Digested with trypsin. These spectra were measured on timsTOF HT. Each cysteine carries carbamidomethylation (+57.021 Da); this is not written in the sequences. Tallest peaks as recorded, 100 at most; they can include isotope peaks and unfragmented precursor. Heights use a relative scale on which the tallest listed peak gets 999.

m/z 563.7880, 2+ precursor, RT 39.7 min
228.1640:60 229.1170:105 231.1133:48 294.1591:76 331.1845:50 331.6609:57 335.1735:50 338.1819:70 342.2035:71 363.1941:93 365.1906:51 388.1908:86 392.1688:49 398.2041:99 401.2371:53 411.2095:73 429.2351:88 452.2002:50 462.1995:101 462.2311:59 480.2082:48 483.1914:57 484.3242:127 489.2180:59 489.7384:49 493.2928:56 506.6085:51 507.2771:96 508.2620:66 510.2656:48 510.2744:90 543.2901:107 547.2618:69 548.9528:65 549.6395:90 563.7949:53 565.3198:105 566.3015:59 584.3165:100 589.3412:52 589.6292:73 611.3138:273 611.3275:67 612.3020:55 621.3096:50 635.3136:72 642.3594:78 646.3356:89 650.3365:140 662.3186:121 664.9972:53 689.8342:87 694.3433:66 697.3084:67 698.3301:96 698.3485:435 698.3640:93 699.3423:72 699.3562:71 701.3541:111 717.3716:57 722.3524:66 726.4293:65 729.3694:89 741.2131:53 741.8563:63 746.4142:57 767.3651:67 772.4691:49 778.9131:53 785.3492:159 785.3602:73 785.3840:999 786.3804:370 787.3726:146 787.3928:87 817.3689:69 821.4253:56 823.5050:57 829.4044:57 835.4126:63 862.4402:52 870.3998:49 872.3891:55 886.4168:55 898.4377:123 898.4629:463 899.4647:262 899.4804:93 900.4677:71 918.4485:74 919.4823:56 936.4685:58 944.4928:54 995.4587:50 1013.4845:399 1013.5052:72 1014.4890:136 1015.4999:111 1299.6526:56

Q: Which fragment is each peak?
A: 363.1941 (y3 +STR); 510.2656 (y4 +F); 611.3138 (y5 +T); 698.3485 (y6 +S); 785.3840 (y7 +S); 898.4629 (y8 +L); 1013.4845 (y9 +D); 229.1170 (b2 +ID); 342.2035 (b3 +L); 429.2351 (b4 +S); 767.3651 (y7-H2O); 995.4587 (y9-H2O); 401.2371 (a4); 699.3562 (y6 M+1); 786.3804 (y7 M+1); 899.4647 (y8 M+1); 900.4677 (y8 M+2); 1014.4890 (y9 M+1); 1015.4999 (y9 M+2)

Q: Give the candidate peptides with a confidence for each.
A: IDLSSTFSTR, probability 99%

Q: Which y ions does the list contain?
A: y3, y4, y5, y6, y7, y8 and y9.

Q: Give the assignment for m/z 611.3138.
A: The signal at m/z 611.3138 is annotated y5: the last 5 residues (TFSTR), charge 1+.

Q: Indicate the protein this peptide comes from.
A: Chaperone protein DnaK (dnaK, A0ABY6HR90), residues 256 to 265.